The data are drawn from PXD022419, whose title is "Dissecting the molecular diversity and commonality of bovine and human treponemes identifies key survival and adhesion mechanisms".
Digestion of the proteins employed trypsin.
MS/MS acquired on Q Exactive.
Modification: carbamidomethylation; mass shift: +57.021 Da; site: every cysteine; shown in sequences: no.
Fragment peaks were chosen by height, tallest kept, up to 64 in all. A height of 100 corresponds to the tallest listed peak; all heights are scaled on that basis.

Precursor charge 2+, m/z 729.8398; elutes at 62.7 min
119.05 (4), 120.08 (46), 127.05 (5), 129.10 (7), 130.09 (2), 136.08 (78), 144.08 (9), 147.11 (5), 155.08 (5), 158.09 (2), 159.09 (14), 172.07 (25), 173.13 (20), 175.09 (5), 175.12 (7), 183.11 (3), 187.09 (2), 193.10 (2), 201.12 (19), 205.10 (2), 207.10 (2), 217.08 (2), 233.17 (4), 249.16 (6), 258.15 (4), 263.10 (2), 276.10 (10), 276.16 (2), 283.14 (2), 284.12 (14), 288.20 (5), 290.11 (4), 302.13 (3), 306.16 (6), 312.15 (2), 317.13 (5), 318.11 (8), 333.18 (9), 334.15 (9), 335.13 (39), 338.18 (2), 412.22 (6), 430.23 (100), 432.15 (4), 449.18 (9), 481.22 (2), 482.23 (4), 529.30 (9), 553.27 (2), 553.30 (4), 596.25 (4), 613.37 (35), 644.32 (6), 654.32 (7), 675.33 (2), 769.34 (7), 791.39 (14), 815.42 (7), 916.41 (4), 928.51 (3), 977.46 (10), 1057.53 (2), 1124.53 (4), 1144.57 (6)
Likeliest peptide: NGYFWFDVPGEK (confidence 99%)
Calculated monoisotopic mass: 1457.6616 Da
Mass error: +2.4 ppm
Explained intensity: 70%
Bond coverage: 10 of 11
Protein: Lipoprotein (TPE_0850, S6A389)
Position in protein: 223-234
Residues whose order the peaks leave open: N1-G2
Matched peaks: 430.23: y4 | 136.08: Y immonium | 120.08: F immonium | 335.13: b3 | 172.07: b2 | 159.09: W immonium | 791.39: y7 | 284.12: internal-PGE | 977.46: y8 | 333.18: y3 | 334.15: internal-FW | 529.30: y5 | 144.08: a2 | 449.18: internal-WFD | 318.11: b3-NH3 | 129.10: y1-H2O | 644.32: y6 | 306.16: internal-FW-CO | 412.22: y4-H2O | 147.11: y1 | 155.08: internal-PG | 317.13: b3-H2O | 596.25: internal-FWFD | 258.15: y2-H2O | 1124.53: y9 | 276.16: y2 | 312.15: internal-DVP | 130.09: y1-NH3 | 263.10: internal-FD | 481.22: internal-FWF
Probably mixed in: YLTVDANFNMTFDTAGSYR [z=3] - 175.12: y1 | 338.18: y2 | 482.23: y4 | 553.27: y5 | 654.32: y6 | 769.34: y7 | 916.41: y8